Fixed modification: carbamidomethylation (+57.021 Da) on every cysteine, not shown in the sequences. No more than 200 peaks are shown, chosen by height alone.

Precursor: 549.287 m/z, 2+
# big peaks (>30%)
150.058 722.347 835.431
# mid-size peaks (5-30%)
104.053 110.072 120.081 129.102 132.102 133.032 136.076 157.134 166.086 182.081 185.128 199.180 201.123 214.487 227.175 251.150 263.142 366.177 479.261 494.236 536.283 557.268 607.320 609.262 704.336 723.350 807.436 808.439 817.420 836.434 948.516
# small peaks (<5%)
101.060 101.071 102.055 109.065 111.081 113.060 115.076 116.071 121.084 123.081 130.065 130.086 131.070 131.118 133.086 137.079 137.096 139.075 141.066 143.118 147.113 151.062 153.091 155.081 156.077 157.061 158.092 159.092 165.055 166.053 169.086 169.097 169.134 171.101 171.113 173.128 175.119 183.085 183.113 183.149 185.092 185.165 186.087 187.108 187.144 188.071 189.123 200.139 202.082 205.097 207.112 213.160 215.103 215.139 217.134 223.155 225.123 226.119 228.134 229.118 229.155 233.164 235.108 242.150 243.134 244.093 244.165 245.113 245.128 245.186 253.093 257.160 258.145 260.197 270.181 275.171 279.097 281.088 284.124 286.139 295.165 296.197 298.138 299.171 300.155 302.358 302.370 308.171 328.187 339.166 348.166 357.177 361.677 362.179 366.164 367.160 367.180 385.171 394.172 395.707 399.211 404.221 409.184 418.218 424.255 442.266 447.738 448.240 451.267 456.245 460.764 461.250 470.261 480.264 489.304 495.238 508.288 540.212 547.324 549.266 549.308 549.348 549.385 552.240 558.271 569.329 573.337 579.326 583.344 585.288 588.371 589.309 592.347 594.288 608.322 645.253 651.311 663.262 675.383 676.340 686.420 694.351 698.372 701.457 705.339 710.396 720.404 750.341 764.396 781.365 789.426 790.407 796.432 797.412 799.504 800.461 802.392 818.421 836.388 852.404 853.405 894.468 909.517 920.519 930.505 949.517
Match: LDHLGADLIM
Assignment confidence: confident, 99%
Formula: C48H80N12O15S; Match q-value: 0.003; From protein: Succinate dehydrogenase flavoprotein subunit (sdhA, A0AAN5KTJ4); Protein positions: 315-324; Organism: Legionella pneumophila; Measured neutral mass: 1096.559 Da; Residues whose order the peaks leave open: L1-D2
Ions assigned:
- imm. M, 104.053
- imm. H, 110.072
- internal LG-CO, 143.118
- y1, 150.058
- y1 isotope, 151.062
- internal LG, 171.113
- internal LI-CO, 199.180
- a2, 201.123
- internal HL-CO, 223.155
- internal LI, 227.175
- b2, 229.118
- internal LGA, 242.150
- internal GAD, 244.093
- internal HL, 251.150
- internal DH, 253.093
- y2, 263.142
- internal ADL, 300.155
- internal HLG, 308.171
- b3-H2O, 348.166
- internal LGAD, 357.177
- b7++, 361.677
- b7++ isotope, 362.179
- b3, 366.177
- b3 isotope, 367.180
- b8++, 418.218
- a4, 451.267
- b4-H2O, 461.250
- b4, 479.261
- b4 isotope, 480.264
- a5, 508.288
- b5, 536.283
- a6, 579.326
- b6-H2O, 589.309
- b6, 607.320
- b6 isotope, 608.322
- a7, 694.351
- b7-H2O, 704.336
- b7-H2O isotope, 705.339
- b7, 722.347
- b7 isotope, 723.350
- a8, 807.436
- a8 isotope, 808.439
- b8-H2O, 817.420
- b8-H2O isotope, 818.421
- b8, 835.431
- b8 isotope, 836.434
- a9, 920.519
- b9-H2O, 930.505
- b9, 948.516
- b9 isotope, 949.517

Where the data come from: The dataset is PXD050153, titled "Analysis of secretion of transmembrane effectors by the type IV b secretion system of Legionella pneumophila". Organism(s): Legionella pneumophila. The digest was prepared with trypsin. Acquired on Q Exactive with HCD.